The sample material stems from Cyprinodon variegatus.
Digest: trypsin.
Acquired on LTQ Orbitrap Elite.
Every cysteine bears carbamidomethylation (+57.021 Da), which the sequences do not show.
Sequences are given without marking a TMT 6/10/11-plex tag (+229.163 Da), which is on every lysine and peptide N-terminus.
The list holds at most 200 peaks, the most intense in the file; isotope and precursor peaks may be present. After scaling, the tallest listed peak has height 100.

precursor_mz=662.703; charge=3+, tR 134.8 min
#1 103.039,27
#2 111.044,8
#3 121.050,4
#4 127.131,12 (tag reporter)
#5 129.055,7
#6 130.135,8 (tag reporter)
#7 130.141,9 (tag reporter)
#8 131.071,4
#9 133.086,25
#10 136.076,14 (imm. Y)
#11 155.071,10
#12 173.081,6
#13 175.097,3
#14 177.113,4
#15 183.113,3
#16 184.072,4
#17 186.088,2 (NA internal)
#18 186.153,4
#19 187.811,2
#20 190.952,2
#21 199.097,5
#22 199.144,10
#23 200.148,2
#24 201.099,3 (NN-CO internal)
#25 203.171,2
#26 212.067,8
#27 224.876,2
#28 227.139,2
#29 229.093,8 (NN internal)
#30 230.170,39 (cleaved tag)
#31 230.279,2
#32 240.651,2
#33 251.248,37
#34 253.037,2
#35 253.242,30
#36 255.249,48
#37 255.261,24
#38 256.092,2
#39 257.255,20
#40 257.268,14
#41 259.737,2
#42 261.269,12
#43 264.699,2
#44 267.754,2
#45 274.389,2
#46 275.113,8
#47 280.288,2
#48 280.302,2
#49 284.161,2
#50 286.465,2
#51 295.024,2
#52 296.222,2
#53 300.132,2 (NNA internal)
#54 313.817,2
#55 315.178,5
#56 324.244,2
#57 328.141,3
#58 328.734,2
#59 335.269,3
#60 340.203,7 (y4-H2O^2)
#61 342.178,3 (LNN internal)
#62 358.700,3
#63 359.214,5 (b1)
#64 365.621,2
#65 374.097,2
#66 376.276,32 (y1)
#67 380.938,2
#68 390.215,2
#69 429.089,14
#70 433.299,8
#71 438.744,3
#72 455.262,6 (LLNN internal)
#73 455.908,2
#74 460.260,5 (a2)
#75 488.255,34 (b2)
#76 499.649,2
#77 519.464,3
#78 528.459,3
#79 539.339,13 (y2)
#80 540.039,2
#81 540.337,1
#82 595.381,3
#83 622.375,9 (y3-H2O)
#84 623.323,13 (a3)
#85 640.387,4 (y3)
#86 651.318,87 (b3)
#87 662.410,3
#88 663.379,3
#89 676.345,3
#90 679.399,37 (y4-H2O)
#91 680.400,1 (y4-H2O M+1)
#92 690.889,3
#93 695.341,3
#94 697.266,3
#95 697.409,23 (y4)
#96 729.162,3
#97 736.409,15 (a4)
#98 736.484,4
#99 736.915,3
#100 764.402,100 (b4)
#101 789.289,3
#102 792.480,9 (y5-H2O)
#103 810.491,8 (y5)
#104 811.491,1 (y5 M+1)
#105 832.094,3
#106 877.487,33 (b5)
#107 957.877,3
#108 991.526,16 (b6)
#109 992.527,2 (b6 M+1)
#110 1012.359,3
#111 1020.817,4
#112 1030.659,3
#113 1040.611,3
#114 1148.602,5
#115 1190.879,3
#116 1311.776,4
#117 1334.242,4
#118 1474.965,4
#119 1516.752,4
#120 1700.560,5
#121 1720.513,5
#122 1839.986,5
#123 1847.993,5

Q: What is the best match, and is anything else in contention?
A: EEYLLNNAIGTYK
Certainty: high

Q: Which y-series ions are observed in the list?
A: y1, y2, y3, y4 and y5.

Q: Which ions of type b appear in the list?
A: b1, b2, b3, b4, b5 and b6.